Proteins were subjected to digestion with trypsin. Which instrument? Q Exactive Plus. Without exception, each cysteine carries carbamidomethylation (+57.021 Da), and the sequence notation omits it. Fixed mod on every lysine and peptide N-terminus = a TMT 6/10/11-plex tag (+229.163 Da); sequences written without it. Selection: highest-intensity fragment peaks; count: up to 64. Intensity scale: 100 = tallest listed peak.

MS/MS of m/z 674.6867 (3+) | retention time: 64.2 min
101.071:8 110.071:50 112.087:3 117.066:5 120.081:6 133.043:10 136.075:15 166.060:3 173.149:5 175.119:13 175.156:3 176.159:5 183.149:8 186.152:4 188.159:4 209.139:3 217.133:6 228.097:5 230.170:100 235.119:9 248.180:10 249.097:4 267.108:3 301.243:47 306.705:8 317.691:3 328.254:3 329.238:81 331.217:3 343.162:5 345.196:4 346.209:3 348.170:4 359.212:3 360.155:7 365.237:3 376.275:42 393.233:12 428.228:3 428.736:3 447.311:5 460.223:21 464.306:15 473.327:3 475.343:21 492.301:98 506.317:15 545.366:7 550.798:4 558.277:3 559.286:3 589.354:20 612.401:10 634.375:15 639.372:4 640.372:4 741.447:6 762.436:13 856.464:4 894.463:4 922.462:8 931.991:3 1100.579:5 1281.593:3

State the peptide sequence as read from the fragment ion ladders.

With m/z 674.6867 and charge 3+, the precursor has a neutral mass of 2021.038 Da.

y fragments, read from the C-terminus, starting with one water and one proton (19.018):
y1 376.275: +357.257 = K(+229.16)
y2 475.343: +99.068 = V
y3 612.401: +137.058 = H
y4 741.447: +129.046 = E
y5 856.464: +115.017 = D
y7 1100.579: +244.115 = perhaps F + P, or L/I + M (order unknown)
From the end of the y ladder to the whole peptide (MH+): 921.47 = a gap (residues unknown)

Starting from a proton (1.007), the b series reads from the N-terminus:
b1 393.233: +392.226 = Y with the terminal +229.16
b2 506.317: +113.084 = L/I
b3 634.375: +128.058 = Q
b4 762.436: +128.061 = Q
b5 922.462: +160.026 = C(+57.02)
b ion 1281.593: +359.131 = a gap (residues unknown)

That gives YLQQC[gap 244.115]DEHVK; these steps do not settle the rest. Each L may be isoleucine.

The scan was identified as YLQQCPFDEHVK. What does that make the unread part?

- PF: calculated 244.121, observed 244.115
The whole peptide comes to 2021.045 Da, against 2021.038 measured.

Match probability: 0.99
Interpreted peaks: 101.071 = Q immonium; 110.071 = H immonium; 120.081 = F immonium; 133.043 = C(cam) immonium; 136.075 = Y immonium; 230.170 = cleaved tag; 306.705 = y3 2+; 360.155 = internal PFD; 365.237 = a1; 376.275 = y1; 393.233 = b1; 428.736 = y5 2+; 475.343 = y2; 506.317 = b2; 550.798 = y7 2+; 612.401 = y3; 634.375 = b3; 741.447 = y4; 762.436 = b4; 856.464 = y5; 894.463 = a5; 922.462 = b5; 1100.579 = y7; 1281.593 = b8